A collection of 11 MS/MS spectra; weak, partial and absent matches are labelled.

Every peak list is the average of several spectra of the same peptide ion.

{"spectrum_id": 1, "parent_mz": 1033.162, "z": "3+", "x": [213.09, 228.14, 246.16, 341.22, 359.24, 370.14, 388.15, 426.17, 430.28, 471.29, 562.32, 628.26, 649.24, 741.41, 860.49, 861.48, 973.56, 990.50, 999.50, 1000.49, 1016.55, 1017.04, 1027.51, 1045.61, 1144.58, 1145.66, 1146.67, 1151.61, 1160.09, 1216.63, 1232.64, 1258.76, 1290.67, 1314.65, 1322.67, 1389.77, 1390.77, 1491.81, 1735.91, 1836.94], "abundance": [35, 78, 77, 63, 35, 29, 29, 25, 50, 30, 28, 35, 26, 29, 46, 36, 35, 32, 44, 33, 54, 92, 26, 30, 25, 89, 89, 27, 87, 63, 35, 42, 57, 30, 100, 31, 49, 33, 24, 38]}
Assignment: ADNSMFIGNDPVTDETMITALN[Deamidated]ALTEGKK
Confidence: leaning, 70%
Close rivals: ADNSMFIGN[Deamidated]DPVTDETMITALNALTEGKK [doubtful, 20%]
Localization is not certain.
Annotated peaks, assuming the first: 562.32 [y(5)] | 861.48 [y(8)] | 1045.61 [y(10)] | 1146.67 [y(11)] | 1390.77 [y(13)] | 1491.81 [y(14)] | 1735.91 [y(16)] | 1836.94 [y(17)] | 1017.04 [y(19) 2+] | 1160.09 [y(22) 2+] | 1216.63 [y(23) 2+] | 388.15 [b(4)] | 370.14 [b(4)-H2O] | 649.24 [b(6)-NH3] | 1027.51 [parent-NH3 3+]

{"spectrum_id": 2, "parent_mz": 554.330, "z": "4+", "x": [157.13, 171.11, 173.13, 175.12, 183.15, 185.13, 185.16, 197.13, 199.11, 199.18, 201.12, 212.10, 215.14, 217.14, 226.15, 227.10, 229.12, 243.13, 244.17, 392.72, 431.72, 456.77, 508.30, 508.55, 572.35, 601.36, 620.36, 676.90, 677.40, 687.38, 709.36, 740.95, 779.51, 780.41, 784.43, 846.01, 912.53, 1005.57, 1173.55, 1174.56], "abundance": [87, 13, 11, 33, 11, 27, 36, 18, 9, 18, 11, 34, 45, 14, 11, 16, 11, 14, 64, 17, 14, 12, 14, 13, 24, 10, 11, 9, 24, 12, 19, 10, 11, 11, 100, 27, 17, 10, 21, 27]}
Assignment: ALPNQPIKLDVIKPDGQVLR
Confidence: confident, 99%
Close rivals: none
Annotated peaks: 175.12 [y(1)] | 572.35 [y(5)] | 687.38 [y(6)] | 784.43 [y(7)] | 392.72 [y(7) 2+] | 912.53 [y(8)] | 456.77 [y(8) 2+] | 620.36 [y(11) 2+] | 676.90 [y(12) 2+] | 740.95 [y(13) 2+] | 846.01 [y(15) 2+] | 677.40 [y(18) 3+] | 508.30 [y(18) 4+] | 185.13 [b(2)] | 157.13 [a(2)] | 201.12 [int(LD-CO)] | 212.10 [int(PN)] | 226.15 [int(KP)] | 229.12 [int(LD)] | 508.55 [y(18) 4+ 13C]

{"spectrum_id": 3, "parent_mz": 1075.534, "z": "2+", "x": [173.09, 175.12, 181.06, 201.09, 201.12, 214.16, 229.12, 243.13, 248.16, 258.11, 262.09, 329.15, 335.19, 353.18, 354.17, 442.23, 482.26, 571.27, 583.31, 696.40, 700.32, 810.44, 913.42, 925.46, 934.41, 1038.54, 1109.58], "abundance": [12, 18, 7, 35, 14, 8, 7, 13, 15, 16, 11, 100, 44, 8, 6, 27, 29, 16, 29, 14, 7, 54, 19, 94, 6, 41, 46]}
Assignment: AEQLEENVQALN[Deamidated]NLTFSTK
Confidence: leaning, 80%
Close rivals: AEQLEENVQALNN[Deamidated]LTFSTK [doubtful, 20%]
Localization is not certain.
Annotated peaks, assuming the first: 248.16 [y(2)] | 335.19 [y(3)] | 482.26 [y(4)] | 583.31 [y(5)] | 696.40 [y(6)] | 810.44 [y(7)] | 925.46 [y(8)] | 1038.54 [y(9)] | 1109.58 [y(10)] | 201.09 [b(2)] | 329.15 [b(3)] | 442.23 [b(4)] | 571.27 [b(5)] | 700.32 [b(6)] | 913.42 [b(8)] | 173.09 [a(2)] | 201.12 [int(LN[Deamidated]-CO)] | 229.12 [int(LN[Deamidated])] | 243.13 [int(LE)] | 258.11 [int(EQ)]

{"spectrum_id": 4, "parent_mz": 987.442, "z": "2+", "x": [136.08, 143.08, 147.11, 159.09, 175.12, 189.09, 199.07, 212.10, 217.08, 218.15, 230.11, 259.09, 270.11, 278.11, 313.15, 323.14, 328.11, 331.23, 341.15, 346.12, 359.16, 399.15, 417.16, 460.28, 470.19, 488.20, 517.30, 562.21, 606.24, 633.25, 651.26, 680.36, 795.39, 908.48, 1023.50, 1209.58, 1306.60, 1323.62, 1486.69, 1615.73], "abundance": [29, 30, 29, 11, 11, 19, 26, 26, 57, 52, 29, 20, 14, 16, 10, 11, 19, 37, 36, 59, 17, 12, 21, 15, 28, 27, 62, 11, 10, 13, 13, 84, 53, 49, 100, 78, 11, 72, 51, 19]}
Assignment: AASEEYNWDLDYGEIAK
Confidence: confident, 99%
Close rivals: none
Annotated peaks: 147.11 [y(1)] | 218.15 [y(2)] | 331.23 [y(3)] | 460.28 [y(4)] | 517.30 [y(5)] | 680.36 [y(6)] | 795.39 [y(7)] | 908.48 [y(8)] | 1023.50 [y(9)] | 1209.58 [y(10)] | 1323.62 [y(11)] | 1486.69 [y(12)] | 1615.73 [y(13)] | 143.08 [b(2)] | 230.11 [b(3)] | 359.16 [b(4)] | 488.20 [b(5)] | 651.26 [b(6)] | 1306.60 [y(11)-NH3] | 212.10 [b(3)-H2O] | 341.15 [b(4)-H2O] | 470.19 [b(5)-H2O] | 633.25 [b(6)-H2O] | 189.09 [int(SE-CO)] | 199.07 [int(SE-H2O)] | 217.08 [int(SE)] | 259.09 [int(EE)] | 278.11 [int(YN)] | 328.11 [int(SEE-H2O)] | 346.12 [int(SEE)] | 417.16 [int(ASEE)] | 136.08 [imm Y] | 159.09 [imm W]

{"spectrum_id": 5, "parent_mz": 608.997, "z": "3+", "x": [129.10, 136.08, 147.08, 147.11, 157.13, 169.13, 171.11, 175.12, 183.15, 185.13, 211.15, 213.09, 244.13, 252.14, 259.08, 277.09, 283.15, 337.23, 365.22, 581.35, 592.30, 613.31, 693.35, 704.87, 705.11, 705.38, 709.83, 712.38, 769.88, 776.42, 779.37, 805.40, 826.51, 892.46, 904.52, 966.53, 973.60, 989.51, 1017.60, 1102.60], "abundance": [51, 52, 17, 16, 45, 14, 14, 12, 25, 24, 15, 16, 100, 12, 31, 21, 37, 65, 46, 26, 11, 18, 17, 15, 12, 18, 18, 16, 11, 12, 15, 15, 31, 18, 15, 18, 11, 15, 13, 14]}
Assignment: KYFPDATILALTTNEK
Confidence: fairly confident, 90%
Close rivals: none
Annotated peaks: 147.11 [y(1)] | 592.30 [y(5)] | 705.38 [y(6)] | 776.42 [y(7)] | 129.10 [y(1)-H2O] | 805.40 [b(7)-H2O] | 1102.60 [b(10)-H2O] | 136.08 [imm Y]

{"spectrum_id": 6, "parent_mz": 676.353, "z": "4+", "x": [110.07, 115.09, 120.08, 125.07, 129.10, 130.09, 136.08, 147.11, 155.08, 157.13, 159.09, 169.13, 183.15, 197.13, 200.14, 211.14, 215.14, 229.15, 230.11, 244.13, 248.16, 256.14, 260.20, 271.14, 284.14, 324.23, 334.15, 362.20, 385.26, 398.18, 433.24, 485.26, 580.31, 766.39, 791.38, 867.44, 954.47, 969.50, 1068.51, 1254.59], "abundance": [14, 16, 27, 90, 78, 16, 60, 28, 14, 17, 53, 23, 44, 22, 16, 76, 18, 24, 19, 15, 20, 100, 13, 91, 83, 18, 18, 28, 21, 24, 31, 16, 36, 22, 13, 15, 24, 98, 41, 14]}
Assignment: AAYSSGKPAIGVGAGN[Deamidated]TPVVIDETADIK
Confidence: tentative, 60%
Close rivals: none
Annotated peaks: 147.11 [y(1)] | 260.20 [y(2)] | 791.38 [y(7)] | 580.31 [b(13) 2+] | 129.10 [y(1)-H2O] | 130.09 [y(1)-NH3] | 125.07 [b(2)-H2O] | 115.09 [a(2)] | 136.08 [imm Y]

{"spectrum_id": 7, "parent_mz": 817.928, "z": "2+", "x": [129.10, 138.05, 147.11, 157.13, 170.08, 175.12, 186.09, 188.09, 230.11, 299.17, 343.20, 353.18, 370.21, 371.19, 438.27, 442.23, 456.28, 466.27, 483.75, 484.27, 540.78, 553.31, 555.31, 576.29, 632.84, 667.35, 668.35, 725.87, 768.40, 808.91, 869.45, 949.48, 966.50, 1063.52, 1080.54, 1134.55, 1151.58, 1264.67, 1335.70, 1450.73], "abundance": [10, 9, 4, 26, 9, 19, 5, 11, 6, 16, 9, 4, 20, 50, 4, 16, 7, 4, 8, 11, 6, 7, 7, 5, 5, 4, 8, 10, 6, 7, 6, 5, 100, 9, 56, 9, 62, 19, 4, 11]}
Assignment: AIN[Deamidated]ALANPTTNSYKR
Confidence: confident, 99%
Close rivals: none
Annotated peaks: 175.12 [y(1)] | 553.31 [y(4)] | 667.35 [y(5)] | 768.40 [y(6)] | 869.45 [y(7)] | 966.50 [y(8)] | 483.75 [y(8) 2+] | 1080.54 [y(9)] | 540.78 [y(9) 2+] | 1151.58 [y(10)] | 576.29 [y(10) 2+] | 1264.67 [y(11)] | 632.84 [y(11) 2+] | 1335.70 [y(12)] | 668.35 [y(12) 2+] | 1450.73 [y(13)] | 725.87 [y(13) 2+] | 371.19 [b(4)] | 484.27 [b(5)] | 555.31 [b(6)] | 949.48 [y(8)-NH3] | 1063.52 [y(9)-NH3] | 1134.55 [y(10)-NH3] | 353.18 [b(4)-H2O] | 157.13 [a(2)] | 343.20 [a(4)] | 456.28 [a(5)] | 186.09 [int(AN)] | 299.17 [int(LAN)] | 370.21 [int(ALAN)]

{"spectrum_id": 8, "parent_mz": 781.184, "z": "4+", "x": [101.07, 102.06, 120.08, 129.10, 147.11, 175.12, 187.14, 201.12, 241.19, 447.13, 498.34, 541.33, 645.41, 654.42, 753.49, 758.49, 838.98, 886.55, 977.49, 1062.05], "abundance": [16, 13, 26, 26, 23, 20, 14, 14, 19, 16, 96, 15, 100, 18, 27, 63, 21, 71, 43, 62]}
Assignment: ALDKLIVKPNAVN[Deamidated]GELSEDDIQLFPLLR
Confidence: leaning, 75%
Close rivals: ALDKLIVKPN[Deamidated]AVNGELSEDDIQLFPLLR [doubtful, 15%]
Localization is not certain.
Annotated peaks, assuming the first: 175.12 [y(1)] | 498.34 [y(4)] | 645.41 [y(5)] | 758.49 [y(6)] | 886.55 [y(7)] | 541.33 [b(5)] | 654.42 [b(6)] | 753.49 [b(7)] | 838.98 [b(16) 2+] | 1062.05 [b(20) 2+] | 201.12 [int(LS)] | 447.13 [int(SEDD)] | 101.07 [imm Q] | 102.06 [imm E] | 120.08 [imm F]

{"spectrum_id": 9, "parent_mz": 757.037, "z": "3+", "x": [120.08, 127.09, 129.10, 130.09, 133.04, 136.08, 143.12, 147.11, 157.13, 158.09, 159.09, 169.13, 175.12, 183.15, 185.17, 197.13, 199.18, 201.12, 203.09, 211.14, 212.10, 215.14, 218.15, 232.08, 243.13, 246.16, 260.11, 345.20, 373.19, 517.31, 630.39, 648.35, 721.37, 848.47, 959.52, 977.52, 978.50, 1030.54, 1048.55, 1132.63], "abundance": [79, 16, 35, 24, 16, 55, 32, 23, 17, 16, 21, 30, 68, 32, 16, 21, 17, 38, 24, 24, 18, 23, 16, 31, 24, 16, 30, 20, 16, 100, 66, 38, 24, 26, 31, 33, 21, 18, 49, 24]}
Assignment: AC[Carbamidomethyl]ATSFQAVAN[Deamidated]VAESLMAGTIR
Confidence: fairly confident, 90%
Close rivals: none
Annotated peaks: 175.12 [y(1)] | 517.31 [y(5)] | 648.35 [y(6)] | 848.47 [y(8)] | 977.52 [y(9)] | 1048.55 [y(10)] | 232.08 [b(2)] | 158.09 [y(1)-NH3] | 1030.54 [y(10)-H2O] | 260.11 [int(MAG)] | 373.19 [int(LMAG)] | 120.08 [imm F] | 133.04 [imm C(cam)]

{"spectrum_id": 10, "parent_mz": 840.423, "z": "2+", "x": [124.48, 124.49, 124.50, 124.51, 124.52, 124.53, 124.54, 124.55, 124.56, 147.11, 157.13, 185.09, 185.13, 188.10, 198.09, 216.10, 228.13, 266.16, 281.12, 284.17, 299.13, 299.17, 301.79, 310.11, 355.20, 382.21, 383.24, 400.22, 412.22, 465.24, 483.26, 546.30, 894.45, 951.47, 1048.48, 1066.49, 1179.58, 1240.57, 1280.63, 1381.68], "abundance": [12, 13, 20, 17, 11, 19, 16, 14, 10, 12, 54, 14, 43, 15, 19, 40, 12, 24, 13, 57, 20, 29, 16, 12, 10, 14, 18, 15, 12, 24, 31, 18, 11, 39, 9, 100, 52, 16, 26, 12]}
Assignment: ALNTTLN[Deamidated]GGYQYVHK
Confidence: confident, 99%
Close rivals: none
Annotated peaks: 147.11 [y(1)] | 284.17 [y(2)] | 383.24 [y(3)] | 546.30 [y(4)] | 894.45 [y(7)] | 951.47 [y(8)] | 1066.49 [y(9)] | 1179.58 [y(10)] | 1280.63 [y(11)] | 1381.68 [y(12)] | 185.13 [b(2)] | 299.17 [b(3)] | 400.22 [b(4)] | 266.16 [y(2)-H2O] | 382.21 [b(4)-H2O] | 483.26 [b(5)-H2O] | 157.13 [a(2)] | 188.10 [int(NT-CO)] | 198.09 [int(NT-H2O)] | 216.10 [int(NT)] | 228.13 [int(LN)]

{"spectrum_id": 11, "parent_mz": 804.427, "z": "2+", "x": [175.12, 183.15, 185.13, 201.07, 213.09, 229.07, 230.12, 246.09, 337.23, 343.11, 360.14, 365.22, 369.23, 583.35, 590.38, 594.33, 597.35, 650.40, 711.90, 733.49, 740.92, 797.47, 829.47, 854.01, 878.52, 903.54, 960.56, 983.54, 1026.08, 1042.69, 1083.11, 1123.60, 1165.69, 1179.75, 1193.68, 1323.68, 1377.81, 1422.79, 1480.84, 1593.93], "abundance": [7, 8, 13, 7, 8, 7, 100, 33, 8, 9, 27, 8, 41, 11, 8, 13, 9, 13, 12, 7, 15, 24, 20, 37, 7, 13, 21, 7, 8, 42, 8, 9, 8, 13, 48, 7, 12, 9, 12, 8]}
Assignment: ALVAEN[Deamidated]MDLPAIPPR
Confidence: fairly confident, 90%
Close rivals: none
Annotated peaks: 175.12 [y(1)] | 369.23 [y(3)] | 650.40 [y(6)] | 878.52 [y(8)] | 185.13 [b(2)] | 337.23 [b(4)-H2O]

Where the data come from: Source species: Escherichia coli. Fragmentation = HCD.